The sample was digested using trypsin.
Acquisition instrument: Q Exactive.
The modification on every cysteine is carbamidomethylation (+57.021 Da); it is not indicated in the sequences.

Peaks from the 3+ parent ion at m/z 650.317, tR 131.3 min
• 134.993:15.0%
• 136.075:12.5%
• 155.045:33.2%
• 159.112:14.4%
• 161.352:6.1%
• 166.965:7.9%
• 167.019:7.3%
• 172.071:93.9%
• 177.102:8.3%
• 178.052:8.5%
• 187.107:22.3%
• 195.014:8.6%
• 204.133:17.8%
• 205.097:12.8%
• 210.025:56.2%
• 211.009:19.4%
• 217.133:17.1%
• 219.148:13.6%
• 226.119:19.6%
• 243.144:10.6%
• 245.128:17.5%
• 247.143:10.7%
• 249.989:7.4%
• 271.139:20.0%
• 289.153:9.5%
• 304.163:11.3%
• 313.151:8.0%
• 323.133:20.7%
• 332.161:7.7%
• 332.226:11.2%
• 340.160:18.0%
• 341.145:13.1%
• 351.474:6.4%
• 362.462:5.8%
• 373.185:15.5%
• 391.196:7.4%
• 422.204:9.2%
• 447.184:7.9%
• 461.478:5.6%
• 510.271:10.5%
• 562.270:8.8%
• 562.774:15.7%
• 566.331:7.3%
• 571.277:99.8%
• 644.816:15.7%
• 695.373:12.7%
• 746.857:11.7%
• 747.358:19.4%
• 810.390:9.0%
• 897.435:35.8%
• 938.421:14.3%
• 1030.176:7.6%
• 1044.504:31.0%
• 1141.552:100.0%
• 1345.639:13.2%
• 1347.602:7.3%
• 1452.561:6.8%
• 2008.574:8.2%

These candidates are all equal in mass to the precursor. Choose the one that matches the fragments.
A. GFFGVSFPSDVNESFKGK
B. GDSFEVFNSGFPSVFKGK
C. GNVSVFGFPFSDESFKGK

Candidate C, GNVSVFGFPFSDESFKGK.

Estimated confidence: near certain, 99%
Peak annotations: 1141.552 [y10]; 571.277 [y10^2]; 172.071 [b2]; 897.435 [y8]; 155.045 [b2-NH3]; 1044.504 [y9]; 187.107 [y2-NH3]; 271.139 [b3]; 747.358 [y13^2 isotope]; 340.160 [b4-H2O]; 204.133 [y2]; 245.128 [int FP]; 217.133 [int FP-CO]; 644.816 [y11^2]; 562.774 [y10-NH3^2]; 219.148 [int VF-CO]; 1345.639 [y12]; 341.145 [b4-NH3]; 205.097 [int FG]; 695.373 [y6]; 746.857 [y13^2]; 304.163 [int VFG]; 332.226 [y3]; 247.143 [int VF]; 243.144 [a3]; 810.390 [y7]; 562.270 [y10-H2O^2]; 177.102 [int FG-CO]; 447.184 [int PFSD]; 332.161 [int PFS]; 391.196 [int SVFG]; 566.331 [y5]